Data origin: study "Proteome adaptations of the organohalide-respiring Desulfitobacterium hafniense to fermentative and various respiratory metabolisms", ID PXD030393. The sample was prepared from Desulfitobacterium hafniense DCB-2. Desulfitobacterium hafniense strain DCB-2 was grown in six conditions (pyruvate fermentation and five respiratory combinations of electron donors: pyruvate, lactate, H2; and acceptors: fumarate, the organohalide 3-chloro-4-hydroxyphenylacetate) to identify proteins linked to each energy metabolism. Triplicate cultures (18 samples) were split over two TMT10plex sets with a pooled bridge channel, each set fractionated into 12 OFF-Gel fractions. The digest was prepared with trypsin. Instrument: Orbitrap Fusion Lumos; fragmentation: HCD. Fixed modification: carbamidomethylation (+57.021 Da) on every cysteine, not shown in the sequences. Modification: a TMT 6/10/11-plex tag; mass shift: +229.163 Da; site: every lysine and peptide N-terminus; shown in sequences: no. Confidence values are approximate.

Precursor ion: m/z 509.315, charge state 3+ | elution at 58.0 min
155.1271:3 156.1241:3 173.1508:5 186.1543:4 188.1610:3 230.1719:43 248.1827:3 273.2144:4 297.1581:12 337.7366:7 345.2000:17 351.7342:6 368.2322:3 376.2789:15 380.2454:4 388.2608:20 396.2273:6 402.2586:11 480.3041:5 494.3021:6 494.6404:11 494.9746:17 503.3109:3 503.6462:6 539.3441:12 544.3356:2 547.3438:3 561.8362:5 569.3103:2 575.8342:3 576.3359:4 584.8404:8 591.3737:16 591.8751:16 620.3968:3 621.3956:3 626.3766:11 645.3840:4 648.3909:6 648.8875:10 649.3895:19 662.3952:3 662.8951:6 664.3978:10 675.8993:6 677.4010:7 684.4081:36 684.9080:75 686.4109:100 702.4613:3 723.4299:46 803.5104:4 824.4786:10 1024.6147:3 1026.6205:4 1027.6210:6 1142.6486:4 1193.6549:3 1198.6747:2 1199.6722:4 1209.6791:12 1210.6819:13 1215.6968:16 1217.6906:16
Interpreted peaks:
  376.2789 y(1) +K
  539.3441 y(2) +Y
  626.3766 y(3) +S
  723.4299 y(4) +P
  824.4786 y(5) +T
  591.3737 y(6)^2 +K
  345.2000 b(1) +D
  702.4613 b(2) +K
  351.7342 b(2)^2
  803.5104 b(3) +T
  402.2586 b(3)^2
  494.3021 b(5)^2 +PS
  575.8342 b(6)^2 +Y
  503.3109 precursor-18^3
  230.1719 intact tag
  503.6462 precursor-18^3 13C
  576.3359 b(6)^2 13C
  591.8751 y(6)^2 13C
Best match: DKTPSYK
Confidence: 99%
Other candidates: nothing close
Modified residues: only the fixed ones
Chemical formula: C61[13C]12H119N12[15N]3O19
Calculated mass: 1524.9120 Da
Intensity explained: 31%
Source protein: Transcriptional regulator, LysR family (Dhaf_0225, B8G0M4)
Taxon: Desulfitobacterium hafniense
Measured neutral mass: 1524.923 Da
Order not fixed by the main ion series: none